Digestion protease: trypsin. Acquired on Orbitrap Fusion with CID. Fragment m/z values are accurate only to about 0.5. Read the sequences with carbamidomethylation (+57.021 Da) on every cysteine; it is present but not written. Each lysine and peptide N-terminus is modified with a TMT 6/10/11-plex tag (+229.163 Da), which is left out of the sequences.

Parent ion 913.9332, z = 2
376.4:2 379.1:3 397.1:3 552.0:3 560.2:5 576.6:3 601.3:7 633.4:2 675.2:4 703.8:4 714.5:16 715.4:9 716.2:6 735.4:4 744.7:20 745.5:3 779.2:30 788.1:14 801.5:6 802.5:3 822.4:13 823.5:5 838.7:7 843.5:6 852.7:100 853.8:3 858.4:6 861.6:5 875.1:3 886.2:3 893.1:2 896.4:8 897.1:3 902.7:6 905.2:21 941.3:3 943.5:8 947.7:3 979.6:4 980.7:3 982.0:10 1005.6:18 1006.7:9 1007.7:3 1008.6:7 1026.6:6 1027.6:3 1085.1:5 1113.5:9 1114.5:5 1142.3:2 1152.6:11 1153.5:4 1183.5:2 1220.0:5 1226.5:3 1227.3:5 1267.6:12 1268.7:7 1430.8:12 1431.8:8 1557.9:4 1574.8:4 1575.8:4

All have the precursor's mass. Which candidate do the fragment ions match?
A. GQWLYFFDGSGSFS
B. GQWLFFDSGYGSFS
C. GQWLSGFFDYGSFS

Selected: C, GQWLSGFFDYGSFS. Number of matched b and y ions: 7 for A, 11 for B and 16 for C.

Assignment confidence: confident, 99%
Peak assignments:
y5: 560.2
b3: 601.3
y6: 675.2
b4: 714.5
b4 isotope: 715.4
b5: 801.5
b5 isotope: 802.5
y7: 822.4
y7 isotope: 823.5
prec-H2O²⁺: 905.2
b7: 1005.6
b7 isotope: 1006.7
y9: 1026.6
y9 isotope: 1027.6
y10: 1113.5
y10 isotope: 1114.5
b8: 1152.6
b8 isotope: 1153.5
y11: 1226.5
b9: 1267.6
b9 isotope: 1268.7
b10: 1430.8
b10 isotope: 1431.8
b12-NH3: 1557.9
b12: 1574.8
b12 isotope: 1575.8